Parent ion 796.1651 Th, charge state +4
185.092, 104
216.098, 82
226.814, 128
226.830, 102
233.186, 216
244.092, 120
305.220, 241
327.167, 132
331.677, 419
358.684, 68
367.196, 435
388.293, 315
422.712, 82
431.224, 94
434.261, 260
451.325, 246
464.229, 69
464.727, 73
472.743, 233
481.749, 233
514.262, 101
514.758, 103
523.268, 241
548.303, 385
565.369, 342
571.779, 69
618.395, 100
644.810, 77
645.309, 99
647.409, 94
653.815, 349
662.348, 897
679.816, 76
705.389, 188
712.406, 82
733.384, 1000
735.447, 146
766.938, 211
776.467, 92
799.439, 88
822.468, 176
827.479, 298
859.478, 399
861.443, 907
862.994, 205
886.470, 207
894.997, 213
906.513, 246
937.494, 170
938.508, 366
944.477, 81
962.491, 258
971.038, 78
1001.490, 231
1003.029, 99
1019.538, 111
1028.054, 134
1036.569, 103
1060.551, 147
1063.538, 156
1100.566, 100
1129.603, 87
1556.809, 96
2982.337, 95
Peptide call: [+304.2071]-ENNAQTTNESAGQK[+304.2071]VDSSM[+15.9949]NK[+304.2071]
Confidence: 0.90
Alternative assignments: -
Modified residues: a TMTpro tag on the N-terminus, a TMTpro tag on K14, oxidation on M19 and a TMTpro tag on K21
Precursor error: +5.5 ppm
Matched intensity: 63%
Bond coverage: 19 of 20
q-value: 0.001
Cleavage: one end was not made by the enzyme
Order not fixed by the main ion series: G12-Q13
Marked peaks:
m/z 216.098: internal TN
m/z 244.092: internal NE
m/z 434.261: b1
m/z 451.325: y1
m/z 548.303: b2
m/z 565.369: y2
m/z 618.395: internal GQK[+304.2071]
m/z 647.409: internal K[+304.2071]VD
m/z 662.348: b3
m/z 705.389: a4
m/z 712.406: y3
m/z 733.384: b4
m/z 766.938: y8²⁺
m/z 799.439: y4
m/z 822.468: y9-NH3²⁺
m/z 827.479: y10-CH4SO²⁺
m/z 859.478: y10²⁺
m/z 861.443: b5
m/z 862.994: y11-CH4SO²⁺
m/z 886.470: y5
m/z 894.997: y11²⁺
m/z 906.513: y12-CH4SO²⁺
m/z 937.494: y6-CH4SO
m/z 938.508: y12²⁺
m/z 944.477: b6-H2O
m/z 962.491: b6
m/z 971.038: y13-CH4SO²⁺
m/z 1001.490: y6
m/z 1003.029: y13²⁺
m/z 1036.569: y7-CH4SO
m/z 1063.538: b7
m/z 1100.566: y7

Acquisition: enzyme=trypsin. Note that the instrument was Orbitrap Fusion Lumos.